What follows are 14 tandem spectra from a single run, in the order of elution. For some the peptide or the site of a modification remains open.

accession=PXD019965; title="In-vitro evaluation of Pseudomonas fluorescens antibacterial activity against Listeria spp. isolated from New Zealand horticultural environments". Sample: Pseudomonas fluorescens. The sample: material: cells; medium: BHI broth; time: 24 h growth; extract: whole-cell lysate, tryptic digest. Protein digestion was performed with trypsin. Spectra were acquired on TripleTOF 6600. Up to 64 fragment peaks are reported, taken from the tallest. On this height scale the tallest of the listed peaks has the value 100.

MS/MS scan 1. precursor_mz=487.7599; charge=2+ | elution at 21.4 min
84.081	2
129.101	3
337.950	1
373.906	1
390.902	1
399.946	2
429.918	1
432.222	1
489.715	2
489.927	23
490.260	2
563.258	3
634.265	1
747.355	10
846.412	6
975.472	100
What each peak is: 634.27 [y6] | 747.36 [y7] | 846.41 [y8] | 84.08 [immonium K-NH3]
Rank 1: KVIDKGADE 0.90

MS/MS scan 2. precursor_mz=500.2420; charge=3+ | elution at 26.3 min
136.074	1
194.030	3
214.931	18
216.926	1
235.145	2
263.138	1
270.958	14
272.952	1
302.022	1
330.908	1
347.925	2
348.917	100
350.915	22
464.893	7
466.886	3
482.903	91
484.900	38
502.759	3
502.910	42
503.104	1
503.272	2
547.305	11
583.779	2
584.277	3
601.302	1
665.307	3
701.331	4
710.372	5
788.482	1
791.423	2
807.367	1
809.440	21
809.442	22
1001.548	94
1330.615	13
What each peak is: 136.07 [immonium Y]
Rank 1: VAYTEGSARGDTSGK 0.60

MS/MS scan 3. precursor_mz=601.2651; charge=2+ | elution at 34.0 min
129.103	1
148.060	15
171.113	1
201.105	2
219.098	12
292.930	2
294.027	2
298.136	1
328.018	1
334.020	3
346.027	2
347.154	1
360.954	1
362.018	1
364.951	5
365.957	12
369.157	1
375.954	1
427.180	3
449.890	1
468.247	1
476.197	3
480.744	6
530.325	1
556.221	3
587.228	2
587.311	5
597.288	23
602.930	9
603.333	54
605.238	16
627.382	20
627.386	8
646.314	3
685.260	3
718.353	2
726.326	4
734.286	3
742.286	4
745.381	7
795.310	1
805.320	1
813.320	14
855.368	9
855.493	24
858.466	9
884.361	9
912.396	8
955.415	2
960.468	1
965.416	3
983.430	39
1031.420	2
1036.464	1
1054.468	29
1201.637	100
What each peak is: 148.06 [y1] | 219.10 [y2] | 347.15 [y4] | 476.20 [y5] | 605.24 [y6] | 734.29 [y7] | 805.32 [y8] | 1031.42 [y10] | 171.11 [b2] | 468.25 [b5] | 597.29 [b6] | 726.33 [b7] | 855.37 [b8] | 912.40 [b9] | 983.43 [b10] | 1054.47 [b11] | 587.23 [y6-H2O] | 965.42 [b10-H2O] | 1036.46 [b11-H2O] | 427.18 [int. PEAE] | 556.22 [int. PEAEE]
Rank 1: VAPEAEEEGAAE 0.98
Probably co-isolated: SAGKIVAEEAAR/2 at m/z 601.33, with 627.38 [b7] | 646.31 [y6] | 745.38 [y7] | 858.47 [y8]

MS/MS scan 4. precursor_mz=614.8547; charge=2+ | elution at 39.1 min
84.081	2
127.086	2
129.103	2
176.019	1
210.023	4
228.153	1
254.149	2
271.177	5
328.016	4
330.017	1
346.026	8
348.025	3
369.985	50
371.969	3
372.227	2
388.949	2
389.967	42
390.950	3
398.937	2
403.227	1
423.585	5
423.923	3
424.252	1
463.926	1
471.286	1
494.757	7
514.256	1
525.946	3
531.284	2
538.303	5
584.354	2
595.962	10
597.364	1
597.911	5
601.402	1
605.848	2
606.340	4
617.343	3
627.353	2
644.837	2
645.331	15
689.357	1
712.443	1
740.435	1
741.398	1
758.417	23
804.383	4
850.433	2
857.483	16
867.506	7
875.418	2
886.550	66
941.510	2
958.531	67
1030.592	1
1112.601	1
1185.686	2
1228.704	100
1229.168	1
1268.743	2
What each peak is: 372.23 [y4] | 471.29 [y5] | 758.42 [b7] | 857.48 [b8] | 129.10 [y1-H2O] | 741.40 [b7-NH3] | 605.85 [precursor-H2O^2] | 606.34 [precursor-NH3^2] | 1228.70 [precursor] | 84.08 [immonium K-NH3]
Rank 1: LYQAKGPVPAGK 0.45

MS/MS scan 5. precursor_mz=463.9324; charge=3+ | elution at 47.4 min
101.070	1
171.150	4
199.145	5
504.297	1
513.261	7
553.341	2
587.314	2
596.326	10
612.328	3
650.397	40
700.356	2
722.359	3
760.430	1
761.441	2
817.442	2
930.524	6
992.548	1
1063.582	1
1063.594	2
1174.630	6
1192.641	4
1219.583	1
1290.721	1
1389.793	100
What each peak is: 553.34 [y5] | 650.40 [y6] | 992.55 [y9] | 1063.59 [y10] | 596.33 [y11^2] | 1290.72 [y12] | 199.15 [b2] | 513.26 [b5] | 612.33 [b6] | 761.44 [y7-NH3] | 1174.63 [y11-NH3] | 587.31 [y11-H2O^2] | 171.15 [a2] | 101.07 [immonium Q]
Rank 1: VVQADVQPGLHVK 0.99

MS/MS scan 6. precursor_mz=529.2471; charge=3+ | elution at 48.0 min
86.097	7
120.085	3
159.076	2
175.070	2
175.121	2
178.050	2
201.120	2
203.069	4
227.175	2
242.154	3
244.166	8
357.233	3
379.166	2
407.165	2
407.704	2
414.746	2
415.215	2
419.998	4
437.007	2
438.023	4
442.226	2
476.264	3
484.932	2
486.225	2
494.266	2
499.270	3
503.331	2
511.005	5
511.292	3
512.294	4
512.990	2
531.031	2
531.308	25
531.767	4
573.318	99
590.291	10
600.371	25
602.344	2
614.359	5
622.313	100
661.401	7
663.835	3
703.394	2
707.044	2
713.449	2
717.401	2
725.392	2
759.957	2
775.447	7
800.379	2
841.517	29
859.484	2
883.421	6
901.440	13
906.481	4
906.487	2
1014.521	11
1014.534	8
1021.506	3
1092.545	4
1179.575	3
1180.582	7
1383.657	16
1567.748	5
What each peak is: 175.12 [y1] | 503.33 [y4] | 661.40 [y6] | 775.45 [y7] | 906.48 [y8] | 1021.51 [y9] | 1092.55 [y10] | 1179.58 [y11] | 590.29 [y11^2] | 663.84 [y12^2] | 1383.66 [y13] | 203.07 [b2] | 175.07 [a2]
Rank 1: DSGFSADMNSATVKR 0.90

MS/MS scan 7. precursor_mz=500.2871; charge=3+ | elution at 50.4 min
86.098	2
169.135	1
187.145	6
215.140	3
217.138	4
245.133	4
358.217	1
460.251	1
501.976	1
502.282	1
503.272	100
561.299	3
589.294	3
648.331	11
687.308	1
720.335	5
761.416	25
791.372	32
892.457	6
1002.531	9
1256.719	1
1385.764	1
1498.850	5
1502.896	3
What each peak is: 1256.72 [y12] | 1385.76 [y13] | 215.14 [a2] | 1498.85 [precursor] | 86.10 [immonium L/I]
Rank 1: IEELSKVSAPVAQK 0.60

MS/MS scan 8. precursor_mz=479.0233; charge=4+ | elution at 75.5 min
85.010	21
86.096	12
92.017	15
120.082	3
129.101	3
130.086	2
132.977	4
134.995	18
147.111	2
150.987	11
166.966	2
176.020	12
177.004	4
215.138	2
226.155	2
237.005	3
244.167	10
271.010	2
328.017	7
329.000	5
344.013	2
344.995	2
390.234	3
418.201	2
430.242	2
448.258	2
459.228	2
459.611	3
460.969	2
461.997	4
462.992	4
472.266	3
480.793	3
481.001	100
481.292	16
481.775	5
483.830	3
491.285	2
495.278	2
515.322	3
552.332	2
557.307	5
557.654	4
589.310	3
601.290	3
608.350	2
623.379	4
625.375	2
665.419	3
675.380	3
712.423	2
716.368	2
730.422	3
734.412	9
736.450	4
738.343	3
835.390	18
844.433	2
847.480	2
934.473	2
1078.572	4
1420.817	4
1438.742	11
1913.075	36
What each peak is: 147.11 [y1] | 244.17 [y2] | 472.27 [y4] | 844.43 [y7] | 1078.57 [y9] | 589.31 [y10^2] | 623.38 [b6] | 736.45 [b7] | 557.31 [b15^3] | 129.10 [y1-H2O] | 130.09 [y1-NH3] | 226.16 [y2-H2O] | 86.10 [immonium L/I]
Rank 1: APLVLEIVPHKDEIDPK 0.45; else APLVIEIVPHKDEIDPK 0.45
The sequence fits with Ile and with Leu.

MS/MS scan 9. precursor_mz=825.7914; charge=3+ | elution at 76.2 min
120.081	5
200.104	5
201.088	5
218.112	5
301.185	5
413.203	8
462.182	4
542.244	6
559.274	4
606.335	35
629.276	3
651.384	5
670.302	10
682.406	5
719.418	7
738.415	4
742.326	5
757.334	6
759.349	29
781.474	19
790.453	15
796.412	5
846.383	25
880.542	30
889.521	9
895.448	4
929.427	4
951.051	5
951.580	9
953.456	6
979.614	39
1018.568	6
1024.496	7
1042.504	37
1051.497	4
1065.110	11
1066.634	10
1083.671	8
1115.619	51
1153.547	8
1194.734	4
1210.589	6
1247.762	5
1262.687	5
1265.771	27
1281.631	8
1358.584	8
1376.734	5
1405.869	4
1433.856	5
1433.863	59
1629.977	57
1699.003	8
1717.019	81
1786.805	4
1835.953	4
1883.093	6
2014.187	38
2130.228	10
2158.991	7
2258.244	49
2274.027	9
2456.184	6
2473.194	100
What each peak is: 218.11 [y2] | 462.18 [y4] | 759.35 [y7] | 846.38 [y8] | 1042.50 [y10] | 1210.59 [y12] | 1281.63 [y13] | 682.41 [b6] | 781.47 [b7] | 880.54 [b8] | 979.61 [b9] | 1066.63 [b10] | 1194.73 [b11] | 1265.77 [b12] | 1433.86 [b14] | 1629.98 [b16] | 1717.02 [b17] | 951.05 [b19^2] | 2014.19 [b20] | 1065.11 [b21^2] | 2258.24 [b22] | 200.10 [y2-H2O] | 201.09 [y2-NH3] | 742.33 [y7-NH3] | 1024.50 [y10-H2O] | 1247.76 [b12-H2O] | 1699.00 [b17-H2O] | 1883.09 [b19-H2O] | 1405.87 [a14] | 413.20 [int. PSID] | 542.24 [int. PSIDE] | 670.30 [int. PSIDEQ]
Rank 1: LLRPAMVVVSKAPAPVSPSIDEQA 0.99

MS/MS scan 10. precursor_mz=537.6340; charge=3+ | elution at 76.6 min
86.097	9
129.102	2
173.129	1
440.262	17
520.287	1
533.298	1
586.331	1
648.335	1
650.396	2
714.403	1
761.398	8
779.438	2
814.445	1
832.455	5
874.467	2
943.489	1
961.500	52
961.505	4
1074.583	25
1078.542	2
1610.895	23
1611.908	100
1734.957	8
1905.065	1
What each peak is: 440.26 [y4] | 650.40 [y6] | 779.44 [y7] | 648.34 [b6] | 832.46 [b8] | 961.50 [b9] | 1074.58 [b10] | 520.29 [y5-NH3] | 814.45 [b8-H2O] | 943.49 [b9-H2O] | 173.13 [a2] | 1610.90 [precursor] | 86.10 [immonium L/I]
Rank 1: SLGKFDLAEIPPAPR 0.90

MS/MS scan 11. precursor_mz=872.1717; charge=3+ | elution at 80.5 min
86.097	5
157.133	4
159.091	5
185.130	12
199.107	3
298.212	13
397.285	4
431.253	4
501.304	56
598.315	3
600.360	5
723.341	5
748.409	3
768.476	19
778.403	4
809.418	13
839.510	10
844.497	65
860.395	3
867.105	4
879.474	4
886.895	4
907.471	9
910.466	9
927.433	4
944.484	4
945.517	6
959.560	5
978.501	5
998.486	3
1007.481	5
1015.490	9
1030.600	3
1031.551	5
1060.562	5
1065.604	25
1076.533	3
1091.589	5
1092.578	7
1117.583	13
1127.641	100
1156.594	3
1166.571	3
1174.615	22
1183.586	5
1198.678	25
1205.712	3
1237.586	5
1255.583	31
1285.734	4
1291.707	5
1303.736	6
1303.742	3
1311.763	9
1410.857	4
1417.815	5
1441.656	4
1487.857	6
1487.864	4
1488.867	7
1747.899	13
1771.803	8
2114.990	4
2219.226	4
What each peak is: 431.25 [y5] | 959.56 [y10] | 1030.60 [y11] | 1127.64 [y12] | 1198.68 [y13] | 1311.76 [y14] | 1410.86 [y15] | 185.13 [b2] | 298.21 [b3] | 397.29 [b4] | 1303.74 [b12] | 1487.86 [b14] | 1285.73 [b12-H2O] | 157.13 [a2] | 598.32 [int. PATLNT] | 86.10 [immonium L/I] | 1488.87 [b14 iso1]
Rank 1: AILVIAEHDNKVLAPATLNTVAAAAK 0.90
Probably co-isolated: SELSVHGVTSEEWGGDTPFVPVSAK/3 at m/z 872.43, with 501.30 [y5] | 809.42 [b8] | 844.50 [y8] | 910.47 [b9] | 1060.56 [y10] | 1117.58 [y11] | 1174.62 [y12] | 1255.58 [b12] | 1441.66 [b13]

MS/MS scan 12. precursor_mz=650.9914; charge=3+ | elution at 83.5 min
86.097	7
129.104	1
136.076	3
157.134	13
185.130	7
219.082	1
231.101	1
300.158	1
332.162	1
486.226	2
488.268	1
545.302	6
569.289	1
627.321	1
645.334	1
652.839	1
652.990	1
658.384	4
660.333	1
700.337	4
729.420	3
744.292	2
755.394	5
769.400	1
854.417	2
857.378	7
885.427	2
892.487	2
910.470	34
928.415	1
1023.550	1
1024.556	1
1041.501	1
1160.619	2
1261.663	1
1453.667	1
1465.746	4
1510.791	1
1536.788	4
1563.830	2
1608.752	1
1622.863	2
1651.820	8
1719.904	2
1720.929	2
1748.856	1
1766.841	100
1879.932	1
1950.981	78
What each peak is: 569.29 [y5] | 700.34 [y6] | 910.47 [y8] | 1023.55 [y9] | 1160.62 [y10] | 1261.66 [y11] | 1465.75 [y13] | 1536.79 [y14] | 1651.82 [y15] | 1766.84 [y16] | 1879.93 [y17] | 185.13 [b2] | 300.16 [b3] | 486.23 [b5] | 928.42 [b9] | 1041.50 [b10] | 129.10 [y1-H2O] | 1748.86 [y16-H2O] | 157.13 [a2] | 86.10 [immonium L/I] | 136.08 [immonium Y] | 1024.56 [y9 iso1]
Rank 1: ALDDAGFTHIPIMAYSTK 0.99

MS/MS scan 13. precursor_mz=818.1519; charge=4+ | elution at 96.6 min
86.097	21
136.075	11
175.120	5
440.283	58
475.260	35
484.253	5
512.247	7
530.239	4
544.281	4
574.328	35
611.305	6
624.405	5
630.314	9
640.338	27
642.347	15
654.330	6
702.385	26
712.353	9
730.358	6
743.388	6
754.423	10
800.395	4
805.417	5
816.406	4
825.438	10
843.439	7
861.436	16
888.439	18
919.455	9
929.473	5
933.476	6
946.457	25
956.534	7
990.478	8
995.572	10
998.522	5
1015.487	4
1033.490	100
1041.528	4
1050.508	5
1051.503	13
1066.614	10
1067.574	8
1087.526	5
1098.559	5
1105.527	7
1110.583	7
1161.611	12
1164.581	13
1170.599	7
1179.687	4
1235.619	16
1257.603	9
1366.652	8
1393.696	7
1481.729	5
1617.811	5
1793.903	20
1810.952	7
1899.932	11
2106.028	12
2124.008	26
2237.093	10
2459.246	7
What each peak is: 175.12 [y1] | 475.26 [y4] | 574.33 [y5] | 702.39 [y6] | 946.46 [y8] | 1033.49 [y9] | 2106.03 [y20] | 1041.53 [y30^3] | 654.33 [b7] | 888.44 [b9] | 1051.50 [b10] | 1164.58 [b11] | 1235.62 [b12] | 1366.65 [b13] | 1793.90 [b17] | 990.48 [b19^2] | 2124.01 [b21] | 2237.09 [b22] | 800.40 [y7-NH3] | 1015.49 [y9-H2O] | 86.10 [immonium L/I] | 136.08 [immonium Y]
Rank 1: FVGHAAAYAYLAMKDAIADSGLSEDQVSNVR 0.99

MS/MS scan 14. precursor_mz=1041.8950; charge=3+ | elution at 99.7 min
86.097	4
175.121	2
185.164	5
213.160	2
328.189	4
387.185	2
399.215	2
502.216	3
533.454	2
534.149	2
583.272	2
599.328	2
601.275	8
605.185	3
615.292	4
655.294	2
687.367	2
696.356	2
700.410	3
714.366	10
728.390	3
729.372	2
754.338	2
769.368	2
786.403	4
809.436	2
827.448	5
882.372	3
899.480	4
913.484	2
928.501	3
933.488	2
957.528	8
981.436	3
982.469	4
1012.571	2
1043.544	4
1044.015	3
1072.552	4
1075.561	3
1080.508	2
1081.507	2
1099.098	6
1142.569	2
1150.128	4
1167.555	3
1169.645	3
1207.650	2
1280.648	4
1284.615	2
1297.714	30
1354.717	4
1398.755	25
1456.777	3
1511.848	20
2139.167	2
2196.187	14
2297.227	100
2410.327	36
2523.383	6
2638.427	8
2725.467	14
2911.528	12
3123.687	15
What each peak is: 175.12 [y1] | 957.53 [y8] | 1072.55 [y9] | 1297.71 [y11] | 1398.76 [y12] | 1511.85 [y13] | 1012.57 [y18^2] | 2139.17 [y19] | 2196.19 [y20] | 2297.23 [y21] | 2410.33 [y22] | 2523.38 [y23] | 2638.43 [y24] | 2725.47 [y25] | 2911.53 [y27] | 213.16 [b2] | 328.19 [b3] | 601.28 [b6] | 714.37 [b7] | 827.45 [b8] | 928.50 [b9] | 1354.72 [y25-NH3^2] | 583.27 [b6-H2O] | 696.36 [b7-H2O] | 809.44 [b8-H2O] | 1075.56 [b21-NH3^2] | 185.16 [a2] | 3123.69 [precursor] | 387.19 [int. ASDL] | 86.10 [immonium L/I]
Rank 1: LVDASDLITGDASLQIITPKDQEGLEIIR 0.99